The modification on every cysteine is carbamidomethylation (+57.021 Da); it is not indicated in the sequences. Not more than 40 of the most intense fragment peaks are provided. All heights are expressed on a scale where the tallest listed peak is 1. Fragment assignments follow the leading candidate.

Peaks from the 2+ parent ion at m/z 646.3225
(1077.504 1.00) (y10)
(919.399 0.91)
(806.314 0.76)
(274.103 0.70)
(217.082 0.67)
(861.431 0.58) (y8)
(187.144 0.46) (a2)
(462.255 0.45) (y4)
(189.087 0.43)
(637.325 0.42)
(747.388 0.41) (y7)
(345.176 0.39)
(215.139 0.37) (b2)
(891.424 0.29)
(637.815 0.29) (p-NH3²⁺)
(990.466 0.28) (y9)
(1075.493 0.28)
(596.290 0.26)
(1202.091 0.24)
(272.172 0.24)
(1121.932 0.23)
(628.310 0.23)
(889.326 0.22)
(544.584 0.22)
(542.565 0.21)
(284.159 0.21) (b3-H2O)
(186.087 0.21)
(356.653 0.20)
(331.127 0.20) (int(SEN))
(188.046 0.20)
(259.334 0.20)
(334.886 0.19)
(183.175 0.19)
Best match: LTSENGEVDVTK - very likely
Modified residues: none | Elemental formula: C53H90N14O23 | Precursor error: +0.1 ppm | Share of listed intensity explained: 35% | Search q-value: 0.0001 | Protein match: Heat shock protein 70-like protein (CTHT_0015230, G0S1X9) | Species: Chaetomium thermophilum | Order not fixed by the main ion series: L1-T2, G6-V8, D9-K12
Probable co-eluting peptide: SEGVLGAKGDDDE (2+), giving b2 217.082, b3 274.103, y8 806.314, y9 919.399, y11 1075.493

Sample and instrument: The sample was prepared from Thermochaetoides thermophila. The sample: material: purified mitochondrial complex I. The digesting enzyme was trypsin. Acquisition details: instrument Orbitrap Fusion Lumos, fragmentation HCD.